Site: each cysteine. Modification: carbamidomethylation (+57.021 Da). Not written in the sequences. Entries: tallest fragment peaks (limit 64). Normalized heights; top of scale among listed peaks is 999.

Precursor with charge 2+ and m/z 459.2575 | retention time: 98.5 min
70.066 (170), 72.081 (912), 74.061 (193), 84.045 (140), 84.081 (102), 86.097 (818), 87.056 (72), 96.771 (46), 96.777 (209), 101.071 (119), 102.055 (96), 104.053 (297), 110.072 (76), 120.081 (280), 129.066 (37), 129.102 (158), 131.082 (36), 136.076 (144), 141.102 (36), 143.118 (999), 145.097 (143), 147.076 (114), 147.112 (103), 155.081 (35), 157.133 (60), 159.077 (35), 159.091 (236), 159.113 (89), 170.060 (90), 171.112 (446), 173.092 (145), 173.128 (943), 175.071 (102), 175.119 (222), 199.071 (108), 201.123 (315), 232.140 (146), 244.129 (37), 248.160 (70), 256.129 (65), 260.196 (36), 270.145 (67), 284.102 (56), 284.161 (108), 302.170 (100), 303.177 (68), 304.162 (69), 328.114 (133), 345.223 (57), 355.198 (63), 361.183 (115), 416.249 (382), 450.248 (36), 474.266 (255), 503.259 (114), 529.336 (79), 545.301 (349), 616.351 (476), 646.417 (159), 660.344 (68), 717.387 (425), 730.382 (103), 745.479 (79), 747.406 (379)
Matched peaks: 175.119 (y1 +R), 232.140 (y2 +G), 361.183 (y3 +E), 474.266 (y4 +I), 545.301 (y5 +A), 717.387 (y7 +TA), 201.123 (b2 +SL), 302.170 (b3 +T), 284.161 (b3-H2O), 355.198 (b4-H2O), 173.128 (a2), 450.248 (precursor-H2O(2+)), 244.129 (int. TAA), 74.061 (T immonium), 84.045 (E-H2O immonium), 86.097 (L/I immonium), 102.055 (E immonium)
Call: SLTAAIEGR
Confidence in the match: 99%
PTMs: none; Molecular formula: C38H68N12O14; Mass error: +2.9 ppm; Explained intensity: 36%; Bonds covered: 7 of 8; Peptide ends: one end was not made by the enzyme

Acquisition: Sample conditions: organism: Synechococcus; treatment: cyanophage infection. Protease: trypsin. Acquisition details: instrument Q Exactive, fragmentation HCD.